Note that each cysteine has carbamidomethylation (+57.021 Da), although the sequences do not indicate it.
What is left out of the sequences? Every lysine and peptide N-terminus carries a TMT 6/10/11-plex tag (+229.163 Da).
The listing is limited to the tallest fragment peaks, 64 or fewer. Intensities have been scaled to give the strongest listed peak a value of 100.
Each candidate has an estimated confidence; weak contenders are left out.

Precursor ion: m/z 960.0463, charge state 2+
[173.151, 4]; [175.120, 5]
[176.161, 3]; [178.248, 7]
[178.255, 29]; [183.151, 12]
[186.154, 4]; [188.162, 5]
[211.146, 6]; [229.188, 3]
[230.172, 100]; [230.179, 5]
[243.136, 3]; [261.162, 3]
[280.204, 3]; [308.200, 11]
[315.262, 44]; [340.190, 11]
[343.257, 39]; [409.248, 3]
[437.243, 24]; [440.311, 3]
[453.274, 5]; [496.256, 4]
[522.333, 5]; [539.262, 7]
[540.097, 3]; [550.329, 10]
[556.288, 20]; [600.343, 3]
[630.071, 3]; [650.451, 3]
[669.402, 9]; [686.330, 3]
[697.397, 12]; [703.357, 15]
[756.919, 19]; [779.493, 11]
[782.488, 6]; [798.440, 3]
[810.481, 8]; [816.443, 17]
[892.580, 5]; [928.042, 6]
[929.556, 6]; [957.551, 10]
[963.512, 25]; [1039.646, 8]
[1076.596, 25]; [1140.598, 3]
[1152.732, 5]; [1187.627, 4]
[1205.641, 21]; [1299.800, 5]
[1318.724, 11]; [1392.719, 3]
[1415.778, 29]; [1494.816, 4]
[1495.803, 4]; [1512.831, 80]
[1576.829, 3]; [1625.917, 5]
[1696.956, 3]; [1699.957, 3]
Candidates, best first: {"LPPIELFLFPGSGM[Oxidation]R": "98%"}
Modified residues: oxidation on M14
Formula: C88[13C]4H144N19[15N]O22S
Theoretical neutral mass: 1918.0589 Da
Error: +10.0 ppm
Matched intensity: 63%
Backbone bonds with an ion: 9 of 14
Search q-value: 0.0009
From protein: Hydantoinase/oxoprolinase (Dhaf_2734, B8FWE8)
Residues: 74-88
Order taken from the database: P3-I4, P10-M14
Peak identities: [(175.120, "y1"), (1140.598, "y10"), (1576.829, "y14"), (343.257, "b1"), (440.311, "b2"), (650.451, "b4"), (779.493, "b5"), (892.580, "b6"), (1039.646, "b7"), (1152.732, "b8"), (1299.800, "b9"), (556.288, "y6-CH4SO"), (703.357, "y7-CH4SO"), (816.443, "y8-CH4SO"), (963.512, "y9-CH4SO"), (1076.596, "y10-CH4SO"), (1205.641, "y11-CH4SO"), (1318.724, "y12-CH4SO"), (1415.778, "y13-CH4SO"), (1512.831, "y14-CH4SO"), (315.262, "a1"), (928.042, "precursor-CH4SO²⁺"), (230.172, "intact tag")]

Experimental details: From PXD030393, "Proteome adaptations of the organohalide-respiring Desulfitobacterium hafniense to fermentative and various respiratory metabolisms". The sample was prepared from Desulfitobacterium hafniense DCB-2. Conditions of this sample: strain: DCB-2; material: cells; extract: OFF-Gel peptide fraction; fraction: 07. Proteolysis: trypsin. Instrument: Orbitrap Fusion Lumos, HCD.